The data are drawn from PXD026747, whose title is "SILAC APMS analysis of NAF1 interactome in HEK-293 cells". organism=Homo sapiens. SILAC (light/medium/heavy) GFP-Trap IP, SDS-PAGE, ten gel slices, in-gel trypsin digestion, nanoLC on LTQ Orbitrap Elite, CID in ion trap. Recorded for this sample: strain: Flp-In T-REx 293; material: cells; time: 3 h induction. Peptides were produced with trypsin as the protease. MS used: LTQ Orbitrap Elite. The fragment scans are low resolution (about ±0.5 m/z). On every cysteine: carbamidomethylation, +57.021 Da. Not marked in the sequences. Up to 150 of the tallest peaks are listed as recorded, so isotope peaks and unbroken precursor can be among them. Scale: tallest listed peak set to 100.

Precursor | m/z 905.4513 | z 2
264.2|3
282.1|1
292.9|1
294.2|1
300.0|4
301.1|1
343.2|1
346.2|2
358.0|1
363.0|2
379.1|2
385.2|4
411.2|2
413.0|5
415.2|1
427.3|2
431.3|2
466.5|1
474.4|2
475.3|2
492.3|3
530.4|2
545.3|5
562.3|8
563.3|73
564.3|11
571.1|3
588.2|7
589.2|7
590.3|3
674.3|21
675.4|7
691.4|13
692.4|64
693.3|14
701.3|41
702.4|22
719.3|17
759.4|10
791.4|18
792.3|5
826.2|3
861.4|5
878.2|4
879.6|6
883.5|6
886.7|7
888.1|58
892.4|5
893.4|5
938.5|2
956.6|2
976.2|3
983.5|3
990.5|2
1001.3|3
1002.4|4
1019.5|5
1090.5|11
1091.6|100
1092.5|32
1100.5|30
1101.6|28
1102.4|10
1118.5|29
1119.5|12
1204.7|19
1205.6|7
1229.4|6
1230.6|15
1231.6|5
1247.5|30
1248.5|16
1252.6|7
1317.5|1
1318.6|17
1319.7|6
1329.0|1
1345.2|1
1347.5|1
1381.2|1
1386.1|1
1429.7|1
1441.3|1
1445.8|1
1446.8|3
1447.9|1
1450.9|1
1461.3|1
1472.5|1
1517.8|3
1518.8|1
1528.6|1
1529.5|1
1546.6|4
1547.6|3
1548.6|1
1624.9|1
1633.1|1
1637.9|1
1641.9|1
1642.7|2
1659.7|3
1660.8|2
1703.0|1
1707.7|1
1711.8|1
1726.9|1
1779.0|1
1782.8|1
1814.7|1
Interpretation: EYAQNIWNVEPSDLK(+4) - 0.99
Modifications: a SILAC label on K15
Chemical formula: C81H116[2H]4N20O27
Calculated mass: 1808.8883 Da
Mass error: -0.1 ppm
Annotation: 264.2 is y2 | 346.2 is b3-H2O | 475.3 is b4-NH3 | 492.3 is b4 | 545.3 is y5-H2O | 563.3 is y5 | 564.3 is y5 isotope | 588.2 is b5-H2O | 674.3 is y6-H2O | 691.4 is a6 | 692.4 is y6 | 693.3 is y6 isotope | 701.3 is b6-H2O | 719.3 is b6 | 759.4 is y13^2 | 791.4 is y7 | 792.3 is y7 isotope | 1002.4 is b8-NH3 | 1019.5 is b8 | 1090.5 is a9 | 1091.6 is y9 | 1092.5 is y9 isotope | 1100.5 is b9-H2O | 1118.5 is b9 | 1119.5 is b9 isotope | 1204.7 is y10 | 1205.6 is y10 isotope | 1230.6 is b10-NH3 | 1231.6 is b10-NH3 isotope | 1247.5 is b10 | 1248.5 is b10 isotope | 1318.6 is y11 | 1319.7 is y11 isotope | 1446.8 is y12 | 1447.9 is y12 isotope | 1517.8 is y13 | 1518.8 is y13 isotope | 1546.6 is b13 | 1547.6 is b13 isotope | 1659.7 is b14 | 1660.8 is b14 isotope